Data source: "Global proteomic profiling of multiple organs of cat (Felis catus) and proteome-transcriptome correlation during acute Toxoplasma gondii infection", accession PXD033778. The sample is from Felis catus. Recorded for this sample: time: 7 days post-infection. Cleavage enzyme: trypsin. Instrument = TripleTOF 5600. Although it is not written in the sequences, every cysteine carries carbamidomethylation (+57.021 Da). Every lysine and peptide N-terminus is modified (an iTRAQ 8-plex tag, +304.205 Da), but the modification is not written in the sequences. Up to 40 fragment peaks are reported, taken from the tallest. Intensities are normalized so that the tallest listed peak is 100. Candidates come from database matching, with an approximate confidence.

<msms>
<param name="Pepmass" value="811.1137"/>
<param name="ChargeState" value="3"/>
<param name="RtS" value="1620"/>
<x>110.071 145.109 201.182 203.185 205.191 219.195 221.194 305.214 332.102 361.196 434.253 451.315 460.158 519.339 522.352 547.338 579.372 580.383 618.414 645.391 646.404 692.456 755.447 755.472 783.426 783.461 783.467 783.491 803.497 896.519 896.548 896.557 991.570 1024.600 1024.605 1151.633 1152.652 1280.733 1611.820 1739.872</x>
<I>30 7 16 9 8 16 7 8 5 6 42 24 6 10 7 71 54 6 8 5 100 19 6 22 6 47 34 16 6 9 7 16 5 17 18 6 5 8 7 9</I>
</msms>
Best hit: EIVHLQAGQCGNQIGAK (uncertain); or EIVHIQAGQCGNQIGAK (uncertain)
The I/L forms fit the peaks equally well.
Identified fragments (top candidate):
110.071 Imm-H
332.102 int CGN
434.253 b1
451.315 y1
460.158 int QCGN
519.339 a2
522.352 y2
547.338 b2
579.372 y3
618.414 a3
646.404 b3
692.456 y4
755.472 a4
783.467 b4
803.497 y5-17
896.548 b5
991.570 y7
1024.605 b6
1152.652 b8
1280.733 b9
1611.820 b12
1739.872 b13